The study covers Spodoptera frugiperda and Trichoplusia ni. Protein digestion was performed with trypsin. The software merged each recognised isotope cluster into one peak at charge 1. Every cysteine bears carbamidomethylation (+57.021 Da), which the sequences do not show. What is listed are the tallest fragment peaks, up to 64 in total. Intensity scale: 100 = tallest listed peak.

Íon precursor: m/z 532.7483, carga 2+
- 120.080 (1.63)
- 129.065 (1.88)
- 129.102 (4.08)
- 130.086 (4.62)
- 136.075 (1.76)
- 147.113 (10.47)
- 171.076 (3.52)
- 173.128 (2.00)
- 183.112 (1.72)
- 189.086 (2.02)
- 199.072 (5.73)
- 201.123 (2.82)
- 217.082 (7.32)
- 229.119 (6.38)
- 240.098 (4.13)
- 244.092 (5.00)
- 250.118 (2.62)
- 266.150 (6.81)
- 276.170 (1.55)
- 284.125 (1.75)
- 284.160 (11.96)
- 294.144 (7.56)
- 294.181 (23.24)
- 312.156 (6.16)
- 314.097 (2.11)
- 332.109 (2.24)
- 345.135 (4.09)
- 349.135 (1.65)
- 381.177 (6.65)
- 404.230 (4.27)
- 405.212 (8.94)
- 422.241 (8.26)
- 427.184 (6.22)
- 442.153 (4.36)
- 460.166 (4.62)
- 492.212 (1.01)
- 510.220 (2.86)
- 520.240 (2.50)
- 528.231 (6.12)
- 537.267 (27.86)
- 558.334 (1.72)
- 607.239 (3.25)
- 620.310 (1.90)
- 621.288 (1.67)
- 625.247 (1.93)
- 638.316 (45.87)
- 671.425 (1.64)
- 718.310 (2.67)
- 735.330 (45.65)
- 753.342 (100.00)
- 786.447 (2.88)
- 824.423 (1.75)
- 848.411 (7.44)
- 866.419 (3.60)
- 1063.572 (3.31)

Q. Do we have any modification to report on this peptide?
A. Modified: yes (cyclisation to pyroglutamate on the N-terminus).

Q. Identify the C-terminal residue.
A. K (lysine).

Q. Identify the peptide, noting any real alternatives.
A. [-17.0265]-QSIDTDQFK
Estimated confidence: confident, 99%

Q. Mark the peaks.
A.
* 120.080 = immonium F
* 129.102 = y1-H2O+
* 130.086 = y1-NH3+
* 147.113 = y1+
* 171.076 = a2+
* 173.128 = internal-SI-CO
* 183.112 = internal-SI-H2O
* 189.086 = internal-DT-CO
* 199.072 = b2+
* 201.123 = internal-SI
* 217.082 = internal-DT
* 229.119 = internal-ID
* 244.092 = internal-DQ
* 276.170 = y2-H2O+
* 284.160 = a3+
* 294.144 = b3-H2O+
* 294.181 = y2+
* 312.156 = b3+
* 314.097 = internal-DTD-H2O
* 332.109 = internal-DTD
* 404.230 = y3-H2O+
* 405.212 = y3-NH3+
* 422.241 = y3+
* 427.184 = b4+
* 460.166 = internal-DTDQ
* 492.212 = internal-TDQF
* 510.220 = b5-H2O+
* 520.240 = y4-NH3+
* 528.231 = b5+
* 537.267 = y4+
* 620.310 = y5-H2O+
* 621.288 = y5-NH3+
* 625.247 = b6-H2O+
* 638.316 = y5+
* 735.330 = y6-H2O+
* 753.342 = y6+
* 848.411 = y7-H2O+
* 866.419 = y7+

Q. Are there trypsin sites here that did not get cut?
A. None present.

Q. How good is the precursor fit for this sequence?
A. The m/z should be 532.7484 in theory, so the error is -0.1 ppm.

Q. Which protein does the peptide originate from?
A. Leukotriene A-4 hydrolase isoform X1 (LOC113504874, A0A7E5WQX7, Trichoplusia ni), residues 460 to 468.

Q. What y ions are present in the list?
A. y1, y2, y3, y4, y5, y6 and y7.